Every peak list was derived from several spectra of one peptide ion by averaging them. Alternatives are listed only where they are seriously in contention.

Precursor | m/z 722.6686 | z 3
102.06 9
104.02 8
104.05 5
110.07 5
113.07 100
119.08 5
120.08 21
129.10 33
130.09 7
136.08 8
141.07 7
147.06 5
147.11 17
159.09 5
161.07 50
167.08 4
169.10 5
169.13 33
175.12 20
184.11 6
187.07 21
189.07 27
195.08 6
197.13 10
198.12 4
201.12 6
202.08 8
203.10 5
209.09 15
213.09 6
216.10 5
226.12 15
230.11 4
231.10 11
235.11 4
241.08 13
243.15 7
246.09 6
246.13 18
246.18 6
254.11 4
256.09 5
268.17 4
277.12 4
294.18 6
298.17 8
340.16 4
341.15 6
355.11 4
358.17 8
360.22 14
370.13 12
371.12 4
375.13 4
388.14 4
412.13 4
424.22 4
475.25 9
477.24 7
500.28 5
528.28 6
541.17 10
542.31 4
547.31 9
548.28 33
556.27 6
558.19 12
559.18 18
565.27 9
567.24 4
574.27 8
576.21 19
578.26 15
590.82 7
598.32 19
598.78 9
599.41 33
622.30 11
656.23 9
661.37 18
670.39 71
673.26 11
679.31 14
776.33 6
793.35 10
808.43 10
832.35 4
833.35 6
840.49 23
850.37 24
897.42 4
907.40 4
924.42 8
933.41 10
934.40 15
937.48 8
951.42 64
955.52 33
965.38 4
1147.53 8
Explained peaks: 147.11 y1 +K, 246.18 y2 +V, 360.22 y3 +N, 475.25 y4 +D, 578.26 y5 +C, 679.31 y6 +T, 340.16 y6²⁺, 793.35 y7 +N, 850.37 y8 +G, 951.42 y9 +T, 1147.53 y11 +PV, 574.27 y11²⁺, 201.12 b2 +IS, 243.15 b5²⁺ +ARG, 129.10 y1-H2O, 130.09 y1-NH3, 776.33 y7-NH3, 832.35 y8-H2O, 833.35 y8-NH3, 933.41 y9-H2O, 934.40 y9-NH3, 565.27 y11-H2O²⁺, 298.17 internal PVT, 388.14 internal GESN, 102.06 imm E, 104.05 imm M
Proposed peptide: ISARGM(ox)GESNPVTGNTCDNVK, confident, 99%
Molecular formula: C85H144N28O34S2; Monoisotopic mass: 2164.9841 Da; Backbone bonds with an ion: 12 of 20; Order taken from the database: I1-S2, A3-G5, M6-N10, P11-V12

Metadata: Sample origin: Escherichia coli. The fragments were produced by HCD.